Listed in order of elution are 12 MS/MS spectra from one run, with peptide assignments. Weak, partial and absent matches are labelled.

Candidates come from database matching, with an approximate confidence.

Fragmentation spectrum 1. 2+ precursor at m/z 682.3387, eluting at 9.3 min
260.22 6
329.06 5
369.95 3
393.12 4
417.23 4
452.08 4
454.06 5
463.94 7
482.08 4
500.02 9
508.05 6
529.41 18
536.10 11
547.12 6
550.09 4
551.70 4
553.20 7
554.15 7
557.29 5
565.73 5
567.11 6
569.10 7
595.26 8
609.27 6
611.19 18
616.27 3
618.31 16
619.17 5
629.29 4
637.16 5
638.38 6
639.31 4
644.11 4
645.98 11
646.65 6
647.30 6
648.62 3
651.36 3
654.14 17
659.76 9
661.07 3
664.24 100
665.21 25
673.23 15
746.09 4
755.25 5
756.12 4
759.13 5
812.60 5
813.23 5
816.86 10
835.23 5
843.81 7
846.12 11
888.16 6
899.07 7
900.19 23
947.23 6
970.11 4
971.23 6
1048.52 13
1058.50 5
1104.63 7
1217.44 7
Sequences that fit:
  AAYSASGHAASELK picked at isotope +1 (98%)
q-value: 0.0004
Neutral mass: 1362.663 Da (M+1 peak)
Stretches of unproven order: S6-G7, A10-E12, L13-K14
Ions assigned:
260.22 6 y2
329.06 5 ?
369.95 3 ?
393.12 4 b4
417.23 4 ?
452.08 4 ?
454.06 5 ?
463.94 7 b5
482.08 4 ?
500.02 9 ?
508.05 6 ?
529.41 18 y11^2
536.10 11 ?
547.12 6 y5
550.09 4 ?
551.70 4 ?
553.20 7 ?
554.15 7 ?
557.29 5 ?
565.73 5 ?
567.11 6 ?
569.10 7 ?
595.26 8 ?
609.27 6 ?
611.19 18 y12^2
616.27 3 ?
618.31 16 y6
619.17 5 y6 iso1
629.29 4 ?
637.16 5 ?
638.38 6 ?
639.31 4 ?
644.11 4 ?
645.98 11 ?
646.65 6 ?
647.30 6 ?
648.62 3 ?
651.36 3 ?
654.14 17 ?
659.76 9 ?
661.07 3 ?
664.24 100 ?
665.21 25 ?
673.23 15 ?
746.09 4 ?
755.25 5 y7
756.12 4 ?
759.13 5 ?
812.60 5 ?
813.23 5 ?
816.86 10 ?
835.23 5 ?
843.81 7 ?
846.12 11 ?
888.16 6 ?
899.07 7 ?
900.19 23 ?
947.23 6 ?
970.11 4 ?
971.23 6 ?
1048.52 13 ?
1058.50 5 ?
1104.63 7 ?
1217.44 7 ?

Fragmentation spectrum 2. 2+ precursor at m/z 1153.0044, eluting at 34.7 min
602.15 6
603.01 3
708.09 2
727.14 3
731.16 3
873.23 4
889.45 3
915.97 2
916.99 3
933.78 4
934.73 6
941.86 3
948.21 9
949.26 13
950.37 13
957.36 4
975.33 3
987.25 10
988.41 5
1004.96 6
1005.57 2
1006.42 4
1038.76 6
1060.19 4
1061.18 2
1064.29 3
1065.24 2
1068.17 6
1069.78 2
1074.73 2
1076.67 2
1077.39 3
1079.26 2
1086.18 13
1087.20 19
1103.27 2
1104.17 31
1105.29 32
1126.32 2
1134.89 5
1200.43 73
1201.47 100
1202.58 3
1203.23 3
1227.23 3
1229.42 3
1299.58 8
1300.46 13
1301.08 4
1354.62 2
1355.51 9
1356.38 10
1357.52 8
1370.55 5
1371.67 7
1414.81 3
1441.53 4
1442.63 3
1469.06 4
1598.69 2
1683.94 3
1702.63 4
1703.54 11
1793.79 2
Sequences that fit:
  EDSADSEEAAVPETAAEPEAGTK picked at isotope +1 (90%)
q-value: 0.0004
Neutral mass: 2303.994 Da (M+1 peak)
Stretches of unproven order: E1-E8, E13-T14, P18-K23
Ions assigned:
602.15 6 y6
603.01 3 y6 iso1
708.09 2 ?
727.14 3 ?
731.16 3 y7
873.23 4 y9
889.45 3 ?
915.97 2 ?
916.99 3 ?
933.78 4 ?
934.73 6 ?
941.86 3 ?
948.21 9 ?
949.26 13 ?
950.37 13 ?
957.36 4 y10-NH3
975.33 3 ?
987.25 10 b10-H2O
988.41 5 b10-H2O iso1
1004.96 6 ?
1005.57 2 ?
1006.42 4 ?
1038.76 6 ?
1060.19 4 ?
1061.18 2 ?
1064.29 3 ?
1065.24 2 ?
1068.17 6 ?
1069.78 2 ?
1074.73 2 ?
1076.67 2 ?
1077.39 3 ?
1079.26 2 ?
1086.18 13 b11-H2O
1087.20 19 ?
1103.27 2 y11
1104.17 31 b11
1105.29 32 ?
1126.32 2 ?
1134.89 5 ?
1200.43 73 y12
1201.47 100 b12
1202.58 3 b12 iso1
1203.23 3 ?
1227.23 3 ?
1229.42 3 ?
1299.58 8 y13
1300.46 13 ?
1301.08 4 ?
1354.62 2 ?
1355.51 9 ?
1356.38 10 ?
1357.52 8 ?
1370.55 5 y14
1371.67 7 ?
1414.81 3 ?
1441.53 4 y15
1442.63 3 y15 iso1
1469.06 4 ?
1598.69 2 ?
1683.94 3 ?
1702.63 4 b17
1703.54 11 ?
1793.79 2 ?

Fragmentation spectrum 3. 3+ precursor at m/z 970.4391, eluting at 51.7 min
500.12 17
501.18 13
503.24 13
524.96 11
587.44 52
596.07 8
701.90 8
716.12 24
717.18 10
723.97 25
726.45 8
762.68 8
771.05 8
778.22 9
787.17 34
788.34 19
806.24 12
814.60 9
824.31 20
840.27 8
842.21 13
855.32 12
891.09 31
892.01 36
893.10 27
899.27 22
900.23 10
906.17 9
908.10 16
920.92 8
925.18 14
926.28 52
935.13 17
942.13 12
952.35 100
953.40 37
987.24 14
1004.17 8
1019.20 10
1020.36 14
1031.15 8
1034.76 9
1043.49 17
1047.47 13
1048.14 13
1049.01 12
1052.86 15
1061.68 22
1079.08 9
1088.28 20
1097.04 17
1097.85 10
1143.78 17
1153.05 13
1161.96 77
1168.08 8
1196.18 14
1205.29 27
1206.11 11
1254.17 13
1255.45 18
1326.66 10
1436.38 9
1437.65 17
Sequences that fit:
  SIEQSSAEHEMTTSSTSGASLAESPLDR picked at isotope +1 (65%)
  SIEQ[Deamidated]SSAEHEMTTSSTSGASLAESPLDR (15%)
Either deamidation, or the instrument picked a heavier isotope.
Neutral mass: 2908.295 Da (M+1 peak)
Ions assigned under the best match:
500.12 17 y4
501.18 13 ?
503.24 13 ?
524.96 11 ?
587.44 52 y5
596.07 8 ?
701.90 8 ?
716.12 24 y6
717.18 10 y6 iso1
723.97 25 ?
726.45 8 ?
762.68 8 ?
771.05 8 ?
778.22 9 ?
787.17 34 y7
788.34 19 y7 iso1
806.24 12 ?
814.60 9 ?
824.31 20 ?
840.27 8 y17^2
842.21 13 ?
855.32 12 ?
891.09 31 ?
892.01 36 ?
893.10 27 ?
899.27 22 ?
900.23 10 ?
906.17 9 y18^2
908.10 16 ?
920.92 8 ?
925.18 14 ?
926.28 52 b18^2
935.13 17 ?
942.13 12 ?
952.35 100 b19-H2O^2 or b9-NH3
953.40 37 ?
987.24 14 y9
1004.17 8 ?
1019.20 10 ?
1020.36 14 ?
1031.15 8 ?
1034.76 9 ?
1043.49 17 ?
1047.47 13 ?
1048.14 13 ?
1049.01 12 ?
1052.86 15 ?
1061.68 22 b21^2
1079.08 9 ?
1088.28 20 ?
1097.04 17 b22^2
1097.85 10 ?
1143.78 17 ?
1153.05 13 ?
1161.96 77 b23^2
1168.08 8 ?
1196.18 14 ?
1205.29 27 ?
1206.11 11 ?
1254.17 13 ?
1255.45 18 ?
1326.66 10 ?
1436.38 9 ?
1437.65 17 ?

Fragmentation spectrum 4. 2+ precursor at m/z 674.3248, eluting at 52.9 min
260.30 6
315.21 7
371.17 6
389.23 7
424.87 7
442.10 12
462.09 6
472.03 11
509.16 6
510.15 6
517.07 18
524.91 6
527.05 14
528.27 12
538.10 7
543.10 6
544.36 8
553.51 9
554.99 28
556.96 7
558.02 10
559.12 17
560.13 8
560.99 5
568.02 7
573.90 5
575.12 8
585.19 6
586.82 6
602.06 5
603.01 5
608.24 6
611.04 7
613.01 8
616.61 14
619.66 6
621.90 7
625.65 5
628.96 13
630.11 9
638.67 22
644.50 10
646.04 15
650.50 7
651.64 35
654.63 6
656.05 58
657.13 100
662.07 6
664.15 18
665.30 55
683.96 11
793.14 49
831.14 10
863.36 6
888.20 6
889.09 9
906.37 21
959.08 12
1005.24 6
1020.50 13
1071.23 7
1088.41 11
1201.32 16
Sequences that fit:
  DPN[Deamidated]NLEFQEIK (85%)
  DPNN[Deamidated]LEFQEIK (5%)
The doubt is over which residue is modified.
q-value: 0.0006
Neutral mass: 1346.635 Da
Stretches of unproven order: P2-N3
Ions assigned under the best match:
260.30 6 ?
315.21 7 ?
371.17 6 y3-H2O
389.23 7 y3
424.87 7 b4-NH3
442.10 12 b4
462.09 6 ?
472.03 11 ?
509.16 6 ?
510.15 6 ?
517.07 18 y4
524.91 6 ?
527.05 14 a5
528.27 12 ?
538.10 7 b5-NH3
543.10 6 ?
544.36 8 ?
553.51 9 ?
554.99 28 b5
556.96 7 ?
558.02 10 ?
559.12 17 y9-H2O^2
560.13 8 ?
560.99 5 ?
568.02 7 ?
573.90 5 ?
575.12 8 ?
585.19 6 ?
586.82 6 ?
602.06 5 ?
603.01 5 ?
608.24 6 ?
611.04 7 ?
613.01 8 ?
616.61 14 y10^2
619.66 6 ?
621.90 7 ?
625.65 5 ?
628.96 13 ?
630.11 9 ?
638.67 22 ?
644.50 10 ?
646.04 15 ?
650.50 7 ?
651.64 35 ?
654.63 6 ?
656.05 58 ?
657.13 100 ?
662.07 6 ?
664.15 18 y5
665.30 55 precursor-H2O^2
683.96 11 b6
793.14 49 y6
831.14 10 b7
863.36 6 ?
888.20 6 y7-H2O
889.09 9 ?
906.37 21 y7
959.08 12 b8
1005.24 6 ?
1020.50 13 y8
1071.23 7 b9-NH3
1088.41 11 b9
1201.32 16 b10

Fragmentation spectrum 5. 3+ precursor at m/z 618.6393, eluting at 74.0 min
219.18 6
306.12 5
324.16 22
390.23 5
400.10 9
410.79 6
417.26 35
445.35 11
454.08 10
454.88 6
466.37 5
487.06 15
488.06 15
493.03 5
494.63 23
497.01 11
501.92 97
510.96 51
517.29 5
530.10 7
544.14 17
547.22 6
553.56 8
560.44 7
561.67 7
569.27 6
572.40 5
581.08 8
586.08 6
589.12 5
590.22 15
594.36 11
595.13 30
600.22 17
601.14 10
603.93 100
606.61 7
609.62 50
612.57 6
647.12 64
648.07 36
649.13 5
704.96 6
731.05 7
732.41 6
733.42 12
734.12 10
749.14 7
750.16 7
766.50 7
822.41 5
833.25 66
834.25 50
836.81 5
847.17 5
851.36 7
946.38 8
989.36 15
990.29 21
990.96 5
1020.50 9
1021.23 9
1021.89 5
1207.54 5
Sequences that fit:
  AHIGEIQASIWPEDMR picked at isotope +1 (99%)
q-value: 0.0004
Neutral mass: 1852.896 Da (M+1 peak)
Stretches of unproven order: A1-I3, G4-A8, P12-D14, M15-R16
Ions assigned:
219.18 6 ?
306.12 5 y2
324.16 22 y5^2
390.23 5 ?
400.10 9 ?
410.79 6 b8^2
417.26 35 y6^2
445.35 11 b9-H2O^2
454.08 10 b9^2
454.88 6 ?
466.37 5 ?
487.06 15 ?
488.06 15 ?
493.03 5 ?
494.63 23 ?
497.01 11 ?
501.92 97 b10-H2O^2
510.96 51 b10^2
517.29 5 y8^2
530.10 7 ?
544.14 17 ?
547.22 6 ?
553.56 8 ?
560.44 7 ?
561.67 7 ?
569.27 6 ?
572.40 5 ?
581.08 8 ?
586.08 6 ?
589.12 5 ?
590.22 15 ?
594.36 11 ?
595.13 30 ?
600.22 17 ?
601.14 10 ?
603.93 100 b11^2
606.61 7 ?
609.62 50 ?
612.57 6 ?
647.12 64 y5
648.07 36 ?
649.13 5 ?
704.96 6 ?
731.05 7 ?
732.41 6 b7-NH3
733.42 12 ?
734.12 10 ?
749.14 7 ?
750.16 7 ?
766.50 7 y13^2
822.41 5 ?
833.25 66 y6
834.25 50 ?
836.81 5 ?
847.17 5 ?
851.36 7 ?
946.38 8 y7
989.36 15 ?
990.29 21 ?
990.96 5 ?
1020.50 9 b10
1021.23 9 ?
1021.89 5 ?
1207.54 5 ?

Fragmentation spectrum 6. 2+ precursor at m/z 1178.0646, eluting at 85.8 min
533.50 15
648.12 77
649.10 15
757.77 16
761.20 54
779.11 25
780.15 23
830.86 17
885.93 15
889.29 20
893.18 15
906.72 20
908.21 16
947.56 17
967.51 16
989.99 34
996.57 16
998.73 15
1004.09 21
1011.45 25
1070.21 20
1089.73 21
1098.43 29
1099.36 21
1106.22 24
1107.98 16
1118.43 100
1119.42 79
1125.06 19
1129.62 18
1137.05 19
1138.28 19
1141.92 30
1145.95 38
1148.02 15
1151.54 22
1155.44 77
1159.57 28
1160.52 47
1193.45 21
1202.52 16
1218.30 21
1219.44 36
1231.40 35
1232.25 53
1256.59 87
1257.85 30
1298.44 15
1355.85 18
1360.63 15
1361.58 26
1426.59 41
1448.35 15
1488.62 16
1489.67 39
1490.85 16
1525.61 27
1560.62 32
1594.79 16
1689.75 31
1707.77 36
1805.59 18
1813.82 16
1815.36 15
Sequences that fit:
  SANGSSYYVAVGTSSYLPNYVR (90%)
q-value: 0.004
Neutral mass: 2354.115 Da
Specificity: one end was not made by the enzyme
Stretches of unproven order: S1-Y8, A10-V11, G12-T13, S15-Y16, P18-R22
Ions assigned:
533.50 15 ?
648.12 77 y5
649.10 15 ?
757.77 16 ?
761.20 54 y6
779.11 25 ?
780.15 23 ?
830.86 17 ?
885.93 15 ?
889.29 20 ?
893.18 15 ?
906.72 20 ?
908.21 16 ?
947.56 17 ?
967.51 16 ?
989.99 34 ?
996.57 16 ?
998.73 15 ?
1004.09 21 ?
1011.45 25 y8
1070.21 20 ?
1089.73 21 ?
1098.43 29 y9
1099.36 21 ?
1106.22 24 ?
1107.98 16 ?
1118.43 100 ?
1119.42 79 ?
1125.06 19 ?
1129.62 18 ?
1137.05 19 ?
1138.28 19 ?
1141.92 30 ?
1145.95 38 ?
1148.02 15 ?
1151.54 22 ?
1155.44 77 ?
1159.57 28 ?
1160.52 47 ?
1193.45 21 ?
1202.52 16 ?
1218.30 21 ?
1219.44 36 ?
1231.40 35 ?
1232.25 53 ?
1256.59 87 y11
1257.85 30 ?
1298.44 15 ?
1355.85 18 ?
1360.63 15 ?
1361.58 26 ?
1426.59 41 y13
1448.35 15 ?
1488.62 16 ?
1489.67 39 ?
1490.85 16 ?
1525.61 27 y14
1560.62 32 ?
1594.79 16 ?
1689.75 31 b17-H2O
1707.77 36 b17
1805.59 18 ?
1813.82 16 ?
1815.36 15 ?

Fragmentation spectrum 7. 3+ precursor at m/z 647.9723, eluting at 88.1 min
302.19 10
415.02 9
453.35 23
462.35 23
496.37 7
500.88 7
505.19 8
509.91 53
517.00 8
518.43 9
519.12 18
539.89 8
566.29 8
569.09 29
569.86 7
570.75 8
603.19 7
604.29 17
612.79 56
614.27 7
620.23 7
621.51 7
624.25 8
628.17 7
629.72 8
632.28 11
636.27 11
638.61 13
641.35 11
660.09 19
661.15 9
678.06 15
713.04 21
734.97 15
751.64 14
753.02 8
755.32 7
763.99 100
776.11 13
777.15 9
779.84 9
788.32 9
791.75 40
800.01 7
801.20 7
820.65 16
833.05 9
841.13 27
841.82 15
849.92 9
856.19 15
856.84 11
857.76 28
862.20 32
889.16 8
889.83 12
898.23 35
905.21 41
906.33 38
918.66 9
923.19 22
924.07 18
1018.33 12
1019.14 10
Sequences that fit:
  RENFGDGFINMC[Nethylmaleimide]TAIK picked at isotope +1 (99%)
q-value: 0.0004
Neutral mass: 1940.895 Da (M+1 peak)
Stretches of unproven order: R1-G5, D6-G7, N10-M11, T13-A14
Ions assigned:
302.19 10 ?
415.02 9 ?
453.35 23 ?
462.35 23 b8^2
496.37 7 ?
500.88 7 ?
505.19 8 ?
509.91 53 y8^2
517.00 8 ?
518.43 9 b9^2
519.12 18 ?
539.89 8 ?
566.29 8 ?
569.09 29 ?
569.86 7 ?
570.75 8 ?
603.19 7 ?
604.29 17 b5
612.79 56 ?
614.27 7 ?
620.23 7 ?
621.51 7 ?
624.25 8 ?
628.17 7 ?
629.72 8 ?
632.28 11 b11-H2O^2
636.27 11 ?
638.61 13 ?
641.35 11 b11^2
660.09 19 y5
661.15 9 y5 iso1
678.06 15 ?
713.04 21 ?
734.97 15 ?
751.64 14 ?
753.02 8 ?
755.32 7 b12^2
763.99 100 ?
776.11 13 b7
777.15 9 ?
779.84 9 ?
788.32 9 ?
791.75 40 ?
800.01 7 ?
801.20 7 ?
820.65 16 ?
833.05 9 ?
841.13 27 b14^2
841.82 15 ?
849.92 9 ?
856.19 15 ?
856.84 11 ?
857.76 28 ?
862.20 32 ?
889.16 8 ?
889.83 12 ?
898.23 35 b15^2
905.21 41 y7
906.33 38 ?
918.66 9 ?
923.19 22 b8
924.07 18 ?
1018.33 12 y8
1019.14 10 ?

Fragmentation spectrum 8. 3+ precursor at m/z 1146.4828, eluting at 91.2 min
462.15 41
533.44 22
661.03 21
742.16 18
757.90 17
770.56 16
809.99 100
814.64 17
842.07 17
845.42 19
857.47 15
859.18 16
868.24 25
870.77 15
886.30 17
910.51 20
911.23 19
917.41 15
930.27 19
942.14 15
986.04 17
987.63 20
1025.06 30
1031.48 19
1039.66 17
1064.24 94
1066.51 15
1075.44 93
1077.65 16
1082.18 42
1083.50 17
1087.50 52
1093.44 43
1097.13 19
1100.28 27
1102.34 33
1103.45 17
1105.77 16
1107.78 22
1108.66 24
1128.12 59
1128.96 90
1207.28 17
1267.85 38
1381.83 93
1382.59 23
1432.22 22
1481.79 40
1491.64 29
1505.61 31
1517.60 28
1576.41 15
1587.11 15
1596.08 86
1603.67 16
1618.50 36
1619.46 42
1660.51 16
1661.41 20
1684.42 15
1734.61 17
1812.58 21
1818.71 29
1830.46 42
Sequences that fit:
  FVC[Nethylmaleimide]TVC[Nethylmaleimide]GYVHEGDSAPAEC[Nethylmaleimide]PQC[Nethylmaleimide]HVGAEK picked at isotope +1 (90%)
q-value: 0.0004
Neutral mass: 3436.427 Da (M+1 peak)
Stretches of unproven order: T4-V5, G7-V9, E11-D13, S14-A15, P16-C19, P20-Q21, C22-K28
Ions assigned:
462.15 41 ?
533.44 22 ?
661.03 21 ?
742.16 18 ?
757.90 17 ?
770.56 16 ?
809.99 100 y13^2
814.64 17 ?
842.07 17 ?
845.42 19 y14^2 or y22^3
857.47 15 ?
859.18 16 ?
868.24 25 y7
870.77 15 ?
886.30 17 ?
910.51 20 ?
911.23 19 ?
917.41 15 ?
930.27 19 ?
942.14 15 ?
986.04 17 ?
987.63 20 ?
1025.06 30 ?
1031.48 19 ?
1039.66 17 y18^2
1064.24 94 y26^3
1066.51 15 ?
1075.44 93 ?
1077.65 16 ?
1082.18 42 ?
1083.50 17 ?
1087.50 52 ?
1093.44 43 y9
1097.13 19 y27^3
1100.28 27 ?
1102.34 33 ?
1103.45 17 ?
1105.77 16 ?
1107.78 22 y19^2
1108.66 24 ?
1128.12 59 ?
1128.96 90 ?
1207.28 17 ?
1267.85 38 y22^2
1381.83 93 y23^2
1382.59 23 ?
1432.22 22 ?
1481.79 40 y25^2
1491.64 29 ?
1505.61 31 ?
1517.60 28 a12 or b24^2
1576.41 15 ?
1587.11 15 ?
1596.08 86 y26^2
1603.67 16 ?
1618.50 36 y13
1619.46 42 y13 iso1
1660.51 16 b13
1661.41 20 b13 iso1
1684.42 15 ?
1734.61 17 ?
1812.58 21 ?
1818.71 29 b15
1830.46 42 ?

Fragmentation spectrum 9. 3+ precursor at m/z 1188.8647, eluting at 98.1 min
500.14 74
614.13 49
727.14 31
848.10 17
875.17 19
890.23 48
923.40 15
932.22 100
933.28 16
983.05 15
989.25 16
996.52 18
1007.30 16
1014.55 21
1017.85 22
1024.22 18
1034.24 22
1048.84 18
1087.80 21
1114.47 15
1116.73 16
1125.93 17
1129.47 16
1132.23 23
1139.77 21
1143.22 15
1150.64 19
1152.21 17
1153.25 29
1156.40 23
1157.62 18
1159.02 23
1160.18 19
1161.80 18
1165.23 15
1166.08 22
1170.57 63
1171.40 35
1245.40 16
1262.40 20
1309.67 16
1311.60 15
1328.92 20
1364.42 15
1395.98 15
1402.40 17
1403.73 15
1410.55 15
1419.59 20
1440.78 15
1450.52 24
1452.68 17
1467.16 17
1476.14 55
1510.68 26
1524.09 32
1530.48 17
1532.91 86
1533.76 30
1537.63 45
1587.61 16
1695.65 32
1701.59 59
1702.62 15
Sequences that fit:
  IYVDAVINHM[Oxidation]C[Nethylmaleimide]GAGNPAGTSSTC[Nethylmaleimide]GSYLNPNNR picked at isotope +2 (50%)
  IYVDAVINHMC[Nethylmaleimide]GSGNPAGTSSTC[Nethylmaleimide]GSYLNPNNR picked at isotope +2 (35%)
Different peptides fit this precursor.
Neutral mass: 3563.572 Da (M+2 peak)
Ions assigned under the best match:
500.14 74 y4
614.13 49 y5
727.14 31 y6
848.10 17 ?
875.17 19 ?
890.23 48 y7
923.40 15 y17-H2O^2
932.22 100 y17^2
933.28 16 ?
983.05 15 ?
989.25 16 y18^2
996.52 18 ?
1007.30 16 ?
1014.55 21 ?
1017.85 22 y19^2
1024.22 18 ?
1034.24 22 y9
1048.84 18 ?
1087.80 21 ?
1114.47 15 ?
1116.73 16 ?
1125.93 17 ?
1129.47 16 ?
1132.23 23 ?
1139.77 21 ?
1143.22 15 ?
1150.64 19 y31^3 or b22^2
1152.21 17 ?
1153.25 29 ?
1156.40 23 ?
1157.62 18 ?
1159.02 23 ?
1160.18 19 ?
1161.80 18 ?
1165.23 15 ?
1166.08 22 ?
1170.57 63 ?
1171.40 35 ?
1245.40 16 y10-NH3
1262.40 20 y10
1309.67 16 ?
1311.60 15 ?
1328.92 20 ?
1364.42 15 ?
1395.98 15 ?
1402.40 17 ?
1403.73 15 ?
1410.55 15 ?
1419.59 20 ?
1440.78 15 ?
1450.52 24 y12
1452.68 17 ?
1467.16 17 ?
1476.14 55 ?
1510.68 26 ?
1524.09 32 ?
1530.48 17 ?
1532.91 86 ?
1533.76 30 ?
1537.63 45 y13
1587.61 16 ?
1695.65 32 y15
1701.59 59 ?
1702.62 15 ?

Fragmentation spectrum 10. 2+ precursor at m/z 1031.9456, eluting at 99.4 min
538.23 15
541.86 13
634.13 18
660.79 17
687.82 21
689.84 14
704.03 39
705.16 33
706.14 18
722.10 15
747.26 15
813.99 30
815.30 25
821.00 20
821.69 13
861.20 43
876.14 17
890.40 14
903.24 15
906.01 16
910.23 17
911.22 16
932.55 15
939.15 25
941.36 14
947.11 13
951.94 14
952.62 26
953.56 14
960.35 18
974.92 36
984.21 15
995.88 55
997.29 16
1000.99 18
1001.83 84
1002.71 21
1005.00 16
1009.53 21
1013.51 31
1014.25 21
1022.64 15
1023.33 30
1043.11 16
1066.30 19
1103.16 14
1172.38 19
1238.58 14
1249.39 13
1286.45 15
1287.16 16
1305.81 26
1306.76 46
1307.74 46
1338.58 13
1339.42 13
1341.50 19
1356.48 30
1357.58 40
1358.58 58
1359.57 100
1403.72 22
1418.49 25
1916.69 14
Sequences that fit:
  ELDESAMDEDIYLDEFK picked at isotope +1 (35%)
Neutral mass: 2061.877 Da (M+1 peak)
Ions assigned:
538.23 15 y4
541.86 13 ?
634.13 18 ?
660.79 17 ?
687.82 21 ?
689.84 14 ?
704.03 39 ?
705.16 33 ?
706.14 18 ?
722.10 15 ?
747.26 15 ?
813.99 30 ?
815.30 25 ?
821.00 20 ?
821.69 13 ?
861.20 43 ?
876.14 17 ?
890.40 14 ?
903.24 15 ?
906.01 16 ?
910.23 17 ?
911.22 16 ?
932.55 15 ?
939.15 25 ?
941.36 14 ?
947.11 13 ?
951.94 14 ?
952.62 26 ?
953.56 14 ?
960.35 18 ?
974.92 36 ?
984.21 15 ?
995.88 55 ?
997.29 16 ?
1000.99 18 ?
1001.83 84 ?
1002.71 21 ?
1005.00 16 ?
1009.53 21 ?
1013.51 31 ?
1014.25 21 ?
1022.64 15 precursor-H2O^2
1023.33 30 precursor-NH3^2
1043.11 16 ?
1066.30 19 ?
1103.16 14 ?
1172.38 19 ?
1238.58 14 ?
1249.39 13 ?
1286.45 15 y10
1287.16 16 ?
1305.81 26 ?
1306.76 46 ?
1307.74 46 ?
1338.58 13 ?
1339.42 13 ?
1341.50 19 ?
1356.48 30 ?
1357.58 40 ?
1358.58 58 ?
1359.57 100 ?
1403.72 22 ?
1418.49 25 ?
1916.69 14 ?

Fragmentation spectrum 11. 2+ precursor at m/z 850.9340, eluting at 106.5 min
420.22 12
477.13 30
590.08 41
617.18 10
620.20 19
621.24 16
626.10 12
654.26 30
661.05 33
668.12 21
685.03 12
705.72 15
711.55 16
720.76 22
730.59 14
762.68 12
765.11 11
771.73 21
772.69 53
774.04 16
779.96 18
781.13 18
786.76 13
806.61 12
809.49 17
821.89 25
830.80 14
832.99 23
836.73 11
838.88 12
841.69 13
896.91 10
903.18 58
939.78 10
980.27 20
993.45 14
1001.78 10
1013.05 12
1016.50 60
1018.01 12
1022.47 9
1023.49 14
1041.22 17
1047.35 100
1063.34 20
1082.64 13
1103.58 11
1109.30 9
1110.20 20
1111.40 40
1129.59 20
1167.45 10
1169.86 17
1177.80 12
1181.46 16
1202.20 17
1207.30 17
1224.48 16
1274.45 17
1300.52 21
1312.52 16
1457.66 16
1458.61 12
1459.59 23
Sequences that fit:
  ASNQGNIIELALGYTH (99%)
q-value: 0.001
Neutral mass: 1699.853 Da
Specificity: one end was not made by the enzyme
Stretches of unproven order: A1-S2, N3-Q4, G5-N6, Y14-H16
Ions assigned:
420.22 12 y3
477.13 30 y4
590.08 41 y5
617.18 10 ?
620.20 19 ?
621.24 16 ?
626.10 12 ?
654.26 30 ?
661.05 33 y6
668.12 21 b7-NH3
685.03 12 b7
705.72 15 ?
711.55 16 ?
720.76 22 ?
730.59 14 ?
762.68 12 ?
765.11 11 ?
771.73 21 y14^2
772.69 53 ?
774.04 16 y7
779.96 18 ?
781.13 18 ?
786.76 13 ?
806.61 12 ?
809.49 17 ?
821.89 25 ?
830.80 14 ?
832.99 23 ?
836.73 11 ?
838.88 12 ?
841.69 13 precursor-H2O^2
896.91 10 ?
903.18 58 y8
939.78 10 ?
980.27 20 ?
993.45 14 ?
1001.78 10 ?
1013.05 12 ?
1016.50 60 y9
1018.01 12 ?
1022.47 9 b10-H2O
1023.49 14 ?
1041.22 17 ?
1047.35 100 ?
1063.34 20 ?
1082.64 13 ?
1103.58 11 ?
1109.30 9 ?
1110.20 20 ?
1111.40 40 b11
1129.59 20 y10
1167.45 10 ?
1169.86 17 ?
1177.80 12 ?
1181.46 16 ?
1202.20 17 ?
1207.30 17 ?
1224.48 16 b12
1274.45 17 ?
1300.52 21 y12
1312.52 16 ?
1457.66 16 ?
1458.61 12 ?
1459.59 23 ?

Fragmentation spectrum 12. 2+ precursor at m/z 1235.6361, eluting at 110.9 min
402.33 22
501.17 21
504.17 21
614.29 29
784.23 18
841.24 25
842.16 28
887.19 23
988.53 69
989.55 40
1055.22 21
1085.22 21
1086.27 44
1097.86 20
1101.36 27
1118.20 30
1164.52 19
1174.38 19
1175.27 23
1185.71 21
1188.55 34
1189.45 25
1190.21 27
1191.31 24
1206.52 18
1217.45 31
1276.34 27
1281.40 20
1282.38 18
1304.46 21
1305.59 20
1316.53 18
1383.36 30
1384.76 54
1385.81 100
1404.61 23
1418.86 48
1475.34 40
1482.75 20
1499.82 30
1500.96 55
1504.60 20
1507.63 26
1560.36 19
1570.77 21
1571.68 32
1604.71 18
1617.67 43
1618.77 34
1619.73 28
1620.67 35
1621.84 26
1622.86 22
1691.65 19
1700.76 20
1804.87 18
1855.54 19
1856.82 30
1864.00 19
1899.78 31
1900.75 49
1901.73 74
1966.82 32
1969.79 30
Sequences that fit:
  AWDYAYEADPVSIFGGIIVLNR picked at isotope +1 (90%)
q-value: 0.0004
Neutral mass: 2469.258 Da (M+1 peak)
Stretches of unproven order: A1-E7, P10-V11, S12-I13, F14-I17, L20-R22
Ions assigned:
402.33 22 y3
501.17 21 y4
504.17 21 ?
614.29 29 y5
784.23 18 ?
841.24 25 ?
842.16 28 ?
887.19 23 ?
988.53 69 y9
989.55 40 y9 iso1
1055.22 21 ?
1085.22 21 b9
1086.27 44 ?
1097.86 20 ?
1101.36 27 ?
1118.20 30 ?
1164.52 19 b10-H2O
1174.38 19 ?
1175.27 23 ?
1185.71 21 ?
1188.55 34 y11
1189.45 25 y11 iso1
1190.21 27 ?
1191.31 24 ?
1206.52 18 ?
1217.45 31 ?
1276.34 27 ?
1281.40 20 b11
1282.38 18 b11 iso1
1304.46 21 ?
1305.59 20 ?
1316.53 18 ?
1383.36 30 ?
1384.76 54 y13
1385.81 100 ?
1404.61 23 ?
1418.86 48 ?
1475.34 40 ?
1482.75 20 y14-NH3
1499.82 30 y14
1500.96 55 ?
1504.60 20 ?
1507.63 26 ?
1560.36 19 ?
1570.77 21 y15
1571.68 32 ?
1604.71 18 ?
1617.67 43 ?
1618.77 34 ?
1619.73 28 ?
1620.67 35 ?
1621.84 26 ?
1622.86 22 ?
1691.65 19 ?
1700.76 20 ?
1804.87 18 ?
1855.54 19 ?
1856.82 30 ?
1864.00 19 ?
1899.78 31 ?
1900.75 49 ?
1901.73 74 ?
1966.82 32 ?
1969.79 30 ?

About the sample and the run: Digested with trypsin. Fragmentation by CID; spectra measured on Orbitrap Fusion Lumos. Fragment masses are of low resolution, good to about 0.5 m/z.